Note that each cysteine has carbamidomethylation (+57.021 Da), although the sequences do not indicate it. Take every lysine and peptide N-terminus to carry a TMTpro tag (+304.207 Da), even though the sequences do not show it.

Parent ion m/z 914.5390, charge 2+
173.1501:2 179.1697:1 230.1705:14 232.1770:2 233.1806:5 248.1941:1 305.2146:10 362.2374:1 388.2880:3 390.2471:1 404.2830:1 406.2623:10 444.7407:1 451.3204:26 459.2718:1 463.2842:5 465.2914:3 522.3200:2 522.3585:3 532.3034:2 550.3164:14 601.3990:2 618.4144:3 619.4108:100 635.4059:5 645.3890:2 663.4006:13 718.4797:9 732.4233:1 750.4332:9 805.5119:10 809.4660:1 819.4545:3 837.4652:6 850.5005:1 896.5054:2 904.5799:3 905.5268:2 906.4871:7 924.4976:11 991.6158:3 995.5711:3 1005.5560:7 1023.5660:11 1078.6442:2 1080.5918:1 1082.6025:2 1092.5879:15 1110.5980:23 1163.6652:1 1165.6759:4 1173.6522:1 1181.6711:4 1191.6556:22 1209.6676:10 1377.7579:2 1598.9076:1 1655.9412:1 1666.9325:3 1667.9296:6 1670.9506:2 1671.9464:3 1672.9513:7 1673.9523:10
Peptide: TGSISSSVSVPAK
How sure: 0.99
Chemical formula: C67[13C]14H140N16[15N]4O26
Theoretical neutral mass: 1827.0599 Da
Mass error: +2.0 ppm
Matched intensity: 83%
Backbone bonds with an ion: 12 of 12
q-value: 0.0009
Organism: Homo sapiens
Annotation: 619.41 y_3 | 451.32 y_1 | 1110.60 b_9 | 1191.66 b_10-H2O | 1092.59 b_9-H2O | 550.32 b_3 | 663.40 b_4 | 924.50 b_7 | 1023.57 b_8 | 1209.67 b_10 | 805.51 y_5 | 406.26 b_1 | 305.21 intact tag | 750.43 b_5 | 718.48 y_4 | 1005.56 b_8-H2O | 906.49 b_7-H2O | 837.47 b_6 | 635.41 a_4 | 463.28 b_2 | 1181.67 a_10 | 1165.68 y_9 | 819.45 b_6-H2O | 522.36 y_2 | 991.62 y_7 | 995.57 a_8 | 904.58 y_6 | 645.39 b_4-H2O | 905.53 precursor-H2O++ | 896.51 a_7 | 1078.64 y_8 | 522.32 a_3 | 1082.60 a_9 | 601.40 y_3-H2O | 1377.76 b_12 | 532.30 b_3-H2O | 732.42 b_5-H2O | 809.47 a_6

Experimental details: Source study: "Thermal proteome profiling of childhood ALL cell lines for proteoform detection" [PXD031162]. Taxonomy: Homo sapiens. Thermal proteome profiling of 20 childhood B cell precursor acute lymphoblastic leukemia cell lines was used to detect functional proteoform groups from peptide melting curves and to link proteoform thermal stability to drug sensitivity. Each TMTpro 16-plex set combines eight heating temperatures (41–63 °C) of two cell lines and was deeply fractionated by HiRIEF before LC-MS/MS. Sample conditions: material: cells; health: childhood B cell precursor acute lymphoblastic leukemia; extract: soluble protein after heat treatment; fraction: 56. The proteins underwent trypsin digestion. The fragmentation method was HCD, and the measurements were made on Q Exactive HF.